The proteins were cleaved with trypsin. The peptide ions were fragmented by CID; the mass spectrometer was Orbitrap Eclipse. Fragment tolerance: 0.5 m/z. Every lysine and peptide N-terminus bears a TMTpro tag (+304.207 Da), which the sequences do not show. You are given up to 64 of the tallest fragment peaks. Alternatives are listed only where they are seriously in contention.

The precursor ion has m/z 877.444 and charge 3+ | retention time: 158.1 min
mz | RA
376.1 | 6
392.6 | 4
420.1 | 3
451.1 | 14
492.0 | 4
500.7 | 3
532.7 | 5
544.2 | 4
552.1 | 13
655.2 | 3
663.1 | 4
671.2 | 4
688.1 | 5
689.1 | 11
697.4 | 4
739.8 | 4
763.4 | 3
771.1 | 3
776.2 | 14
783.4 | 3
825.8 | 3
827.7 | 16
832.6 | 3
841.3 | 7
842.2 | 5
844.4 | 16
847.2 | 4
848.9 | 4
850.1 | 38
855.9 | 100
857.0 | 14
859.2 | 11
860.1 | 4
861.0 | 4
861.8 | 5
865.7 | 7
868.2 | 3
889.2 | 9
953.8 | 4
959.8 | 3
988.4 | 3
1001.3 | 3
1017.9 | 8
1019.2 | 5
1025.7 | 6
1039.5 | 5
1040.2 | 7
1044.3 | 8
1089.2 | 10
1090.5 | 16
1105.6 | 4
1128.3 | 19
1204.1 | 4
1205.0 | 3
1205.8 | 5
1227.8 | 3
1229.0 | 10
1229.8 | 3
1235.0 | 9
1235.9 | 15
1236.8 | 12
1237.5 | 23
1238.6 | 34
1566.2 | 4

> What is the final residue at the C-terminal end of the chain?
Lysine, K.

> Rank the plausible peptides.
1. DENLIEAFTNDM[Oxidation]DIHTK - near certain

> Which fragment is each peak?
- y1, 451.1
- y2, 552.1
- y3, 689.1
- y10^2, 771.1
- b1, 420.1
- b3, 663.1
- b4, 776.2
- b5, 889.2
- b7, 1089.2
- b16^2, 1090.5
- y3-H2O, 671.2
- b6-NH3, 1001.3